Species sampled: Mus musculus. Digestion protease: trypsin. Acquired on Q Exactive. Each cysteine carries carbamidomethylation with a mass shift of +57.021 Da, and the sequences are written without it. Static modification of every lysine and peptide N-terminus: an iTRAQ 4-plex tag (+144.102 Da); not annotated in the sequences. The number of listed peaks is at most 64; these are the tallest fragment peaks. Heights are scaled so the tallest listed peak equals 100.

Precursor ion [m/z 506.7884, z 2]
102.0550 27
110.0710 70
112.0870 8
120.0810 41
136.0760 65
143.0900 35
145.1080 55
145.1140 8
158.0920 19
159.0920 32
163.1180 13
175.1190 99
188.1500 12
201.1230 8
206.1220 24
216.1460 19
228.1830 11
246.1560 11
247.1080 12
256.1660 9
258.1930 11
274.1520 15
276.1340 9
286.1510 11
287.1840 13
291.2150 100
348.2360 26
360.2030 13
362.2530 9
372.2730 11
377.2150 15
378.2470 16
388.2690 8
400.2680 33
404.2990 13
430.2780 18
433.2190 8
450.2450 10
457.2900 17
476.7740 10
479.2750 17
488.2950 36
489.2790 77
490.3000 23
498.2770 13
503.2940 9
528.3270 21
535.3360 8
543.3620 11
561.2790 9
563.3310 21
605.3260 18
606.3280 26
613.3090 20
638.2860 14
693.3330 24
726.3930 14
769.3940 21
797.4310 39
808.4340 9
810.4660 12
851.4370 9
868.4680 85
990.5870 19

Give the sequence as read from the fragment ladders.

The precursor appears at m/z 506.7884 with charge 2+; its neutral mass is 1011.562 Da.

We read the y series from the C-terminus, starting from water plus a proton (19.018):
y1 175.1190: +156.1012 = R
y3 450.2450: +275.1260 = a gap that may be F + Q (this step gives no order)
y4 613.3090: +163.0640 = Y
y5 726.3930: +113.0840 = L/I
y6 797.4310: +71.0380 = A
Beyond the last y ion, up to the whole peptide (MH+): 215.14 = A with the terminal +144.10

The b-ion series, read from the N-terminus, with a start of 1.007 (one proton):
b1 216.1460: +215.1387 = A with the terminal +144.10
b2 287.1840: +71.0380 = A
b3 400.2680: +113.0840 = L/I
b4 563.3310: +163.0630 = Y
Subtracting water and the last b ion from MH+: 431.23 = a gap that this step does not resolve

The steps fix AALY<gap 275.1260>R, where a mass stands for residues that they leave open. Leu and Ile weigh the same, so both are written L.

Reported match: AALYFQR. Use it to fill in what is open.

275.1260: FQ, 275.127 by calculation
The peptide's calculated mass is 1011.562 Da.

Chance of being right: 99%
Fragment annotation: 175.1190 [y1]; 136.0760 [Y immonium]; 145.1080 [tag ion]; 120.0810 [F immonium]; 797.4310 [y6]; 400.2680 [b3]; 563.3310 [b4]; 613.3090 [y4]; 158.0920 [y1-NH3]; 216.1460 [b1]; 726.3930 [y5]; 287.1840 [b2]; 498.2770 [precursor-NH3++]; 188.1500 [a1]; 372.2730 [a3]; 286.1510 [y2-NH3]; 450.2450 [y3]; 433.2190 [y3-NH3]; 535.3360 [a4]; 112.0870 [R-NH3 immonium]